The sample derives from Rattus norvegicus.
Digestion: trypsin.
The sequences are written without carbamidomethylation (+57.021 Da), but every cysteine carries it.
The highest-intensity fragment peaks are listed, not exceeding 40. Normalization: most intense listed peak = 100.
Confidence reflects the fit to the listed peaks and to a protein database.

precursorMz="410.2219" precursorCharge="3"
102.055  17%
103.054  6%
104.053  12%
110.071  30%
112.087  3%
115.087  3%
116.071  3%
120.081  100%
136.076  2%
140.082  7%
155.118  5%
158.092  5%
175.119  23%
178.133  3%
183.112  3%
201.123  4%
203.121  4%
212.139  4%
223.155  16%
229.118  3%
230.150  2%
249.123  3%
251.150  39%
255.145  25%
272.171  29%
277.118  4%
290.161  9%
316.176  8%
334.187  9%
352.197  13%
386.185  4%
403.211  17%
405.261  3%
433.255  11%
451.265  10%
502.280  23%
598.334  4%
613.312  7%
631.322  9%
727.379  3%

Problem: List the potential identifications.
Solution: HLTVFEVMPR
Chance of being right: 99%

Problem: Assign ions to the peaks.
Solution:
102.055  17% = imm. E
103.054  6% = none
104.053  12% = imm. M
110.071  30% = imm. H
112.087  3% = imm. R-NH3
115.087  3% = none
116.071  3% = none
120.081  100% = imm. F
136.076  2% = none
140.082  7% = none
155.118  5% = none
158.092  5% = y_1-NH3
175.119  23% = y_1
178.133  3% = none
183.112  3% = internal-TV-H2O
201.123  4% = internal-TV
203.121  4% = none
212.139  4% = none
223.155  16% = a_2
229.118  3% = internal-EV
230.150  2% = none
249.123  3% = internal-FE-CO
251.150  39% = b_2
255.145  25% = y_2-NH3
272.171  29% = y_2
277.118  4% = internal-FE
290.161  9% = none
316.176  8% = none
334.187  9% = b_3-H2O
352.197  13% = b_3
386.185  4% = y_3-NH3
403.211  17% = y_3
405.261  3% = none
433.255  11% = b_4-H2O
451.265  10% = b_4
502.280  23% = y_4
598.334  4% = b_5
613.312  7% = y_5-H2O
631.322  9% = y_5
727.379  3% = b_6

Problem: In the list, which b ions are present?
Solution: b2, b3, b4, b5 and b6.

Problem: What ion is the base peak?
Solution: The annotation at m/z 120.081 is imm. F, which stands for the immonium ion of phenylalanine.

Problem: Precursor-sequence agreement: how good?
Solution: The mass error is +0.4 ppm, as the calculated m/z is 410.2217.